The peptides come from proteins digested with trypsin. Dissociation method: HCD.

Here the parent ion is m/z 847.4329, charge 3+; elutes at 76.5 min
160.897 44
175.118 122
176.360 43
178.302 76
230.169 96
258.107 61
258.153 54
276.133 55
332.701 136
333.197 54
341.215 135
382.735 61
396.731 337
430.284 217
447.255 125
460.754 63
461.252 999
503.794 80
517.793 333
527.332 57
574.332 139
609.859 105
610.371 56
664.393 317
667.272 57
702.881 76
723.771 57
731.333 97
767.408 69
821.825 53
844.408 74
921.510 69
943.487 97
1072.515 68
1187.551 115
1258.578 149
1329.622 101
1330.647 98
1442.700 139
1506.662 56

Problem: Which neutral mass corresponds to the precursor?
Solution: The expression (m/z − 1.00728) × 3 evaluates to 2539.277 Da.

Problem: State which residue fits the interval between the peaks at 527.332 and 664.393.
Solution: The spacing of 137.061 matches histidine (H), whose residue mass is 137.059.

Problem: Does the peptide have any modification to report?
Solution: Yes - a TMT 6/10/11-plex tag on the N-terminus and oxidation on M19.

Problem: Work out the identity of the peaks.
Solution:
mz,ion
175.118,y1
667.272,y5
430.284,b2
527.332,b3
664.393,b4
332.701,b4++
396.731,b5++
921.510,b6
461.252,b6++
517.793,b7++
574.332,b8++
609.859,b9++
702.881,b11++
767.408,b12++
258.153,y2-CH4SO
731.333,y6-CH4SO
844.408,y7-CH4SO
1187.551,y10-CH4SO
1258.578,y11-CH4SO
1329.622,y12-CH4SO
1442.700,y13-CH4SO
258.107,int QE
341.215,int VLQ
230.169,tag ion

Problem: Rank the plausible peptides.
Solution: [TMT6plex]-SLPHQEILAADEVLQESEM[Oxidation]R
Confidence: confident
Other candidates: none